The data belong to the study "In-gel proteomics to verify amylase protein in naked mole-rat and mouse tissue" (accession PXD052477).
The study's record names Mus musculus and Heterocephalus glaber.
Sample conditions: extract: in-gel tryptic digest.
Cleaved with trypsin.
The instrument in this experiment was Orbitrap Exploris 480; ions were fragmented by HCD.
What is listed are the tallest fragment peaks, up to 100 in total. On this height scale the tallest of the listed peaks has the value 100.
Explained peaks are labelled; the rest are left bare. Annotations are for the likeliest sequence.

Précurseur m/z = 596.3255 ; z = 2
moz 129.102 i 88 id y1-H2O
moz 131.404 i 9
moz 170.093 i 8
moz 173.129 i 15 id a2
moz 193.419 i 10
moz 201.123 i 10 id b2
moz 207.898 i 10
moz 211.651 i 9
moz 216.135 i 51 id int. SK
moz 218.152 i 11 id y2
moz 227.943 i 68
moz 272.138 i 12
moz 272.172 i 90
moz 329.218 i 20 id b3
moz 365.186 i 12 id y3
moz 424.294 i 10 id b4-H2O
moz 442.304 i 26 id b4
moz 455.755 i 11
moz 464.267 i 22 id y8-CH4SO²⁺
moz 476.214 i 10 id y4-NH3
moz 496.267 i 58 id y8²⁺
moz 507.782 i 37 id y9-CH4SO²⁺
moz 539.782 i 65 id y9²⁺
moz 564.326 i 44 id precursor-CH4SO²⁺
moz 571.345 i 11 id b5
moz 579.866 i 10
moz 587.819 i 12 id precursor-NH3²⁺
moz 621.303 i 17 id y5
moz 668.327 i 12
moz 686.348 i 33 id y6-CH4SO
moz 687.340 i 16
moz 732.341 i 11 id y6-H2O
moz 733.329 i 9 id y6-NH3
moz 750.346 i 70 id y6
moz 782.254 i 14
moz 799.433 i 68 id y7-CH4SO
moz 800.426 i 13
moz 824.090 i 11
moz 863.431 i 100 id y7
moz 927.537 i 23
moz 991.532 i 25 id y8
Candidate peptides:
- ISKLEQQM(ox)AK - 99%
Formula: C50H90N14O17S
Mass error: +3.0 ppm
Explained intensity: 72%
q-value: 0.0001
Neutral mass: 1190.636 Da
Order not fixed by the main ion series: A9-K10